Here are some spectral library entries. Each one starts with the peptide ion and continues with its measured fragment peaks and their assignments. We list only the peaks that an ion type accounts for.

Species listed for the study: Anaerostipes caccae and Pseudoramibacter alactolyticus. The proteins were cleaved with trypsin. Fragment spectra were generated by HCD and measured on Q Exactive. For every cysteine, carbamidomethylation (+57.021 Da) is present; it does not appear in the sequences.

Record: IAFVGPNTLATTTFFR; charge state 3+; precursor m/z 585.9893
155.081	0.065 internal GP
157.134	0.318 a2
175.118	0.176 y1
185.129	0.402 b2
305.161	0.096 y2-NH3
313.152	0.176 internal PNT
322.186	0.100 y2
332.196	0.255 b3
370.174	0.111 internal GPNT
403.274	0.062 a4
431.269	0.077 b4
469.257	0.152 y3
488.287	0.067 b5
570.305	0.391 y4
625.822	0.062 y11-H2O++
671.350	0.405 y5
699.379	0.088 b7
772.400	0.778 y6
782.417	0.141 b8-H2O
800.430	0.161 b8
825.427	0.209 y7-H2O
843.437	1.000 y7
938.506	0.124 y8-H2O
956.523	0.164 y8
1039.573	0.077 y9-H2O
1057.565	0.076 y9
Chance of being right: 99%

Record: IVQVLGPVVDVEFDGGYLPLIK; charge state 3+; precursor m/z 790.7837
185.164	0.139 a2
211.144	0.249 internal LP
213.159	0.134 b2
228.135	0.110 internal VQ
260.197	0.218 y2
341.219	0.499 b3
353.218	0.127 internal GPVV
440.287	0.417 b4
470.335	1.000 y4
583.418	0.170 y5
610.391	0.210 b6
803.506	0.262 y7
860.525	0.480 y8
975.553	0.522 y9
1122.618	0.456 y10
1251.659	0.257 y11
Chance of being right: 99%

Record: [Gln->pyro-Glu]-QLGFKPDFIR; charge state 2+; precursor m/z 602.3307
84.045	0.034 a1
84.081	0.209 K-NH3 immonium
86.097	0.383 L/I immonium
88.040	0.020 D immonium
101.071	0.018 Q immonium
120.081	0.594 F immonium
143.118	0.019 internal LG-CO
158.093	0.018 y1-NH3
171.113	0.023 internal LG
175.119	0.170 y1
197.129	0.063 a2
213.088	0.024 internal PD
225.125	0.027 b2
276.172	0.055 internal FK
360.157	0.063 internal PDF
379.715	0.021 y6-NH3++
388.228	0.064 y6++
401.219	0.058 a4
429.211	0.016 b4
435.271	0.192 y3
490.272	0.047 y8++
550.300	0.034 y4
630.330	0.022 y5-NH3
647.351	1.000 y5
654.363	0.030 b6
769.396	0.033 b7
775.444	0.187 y6
979.537	0.030 y8
Chance of being right: 99%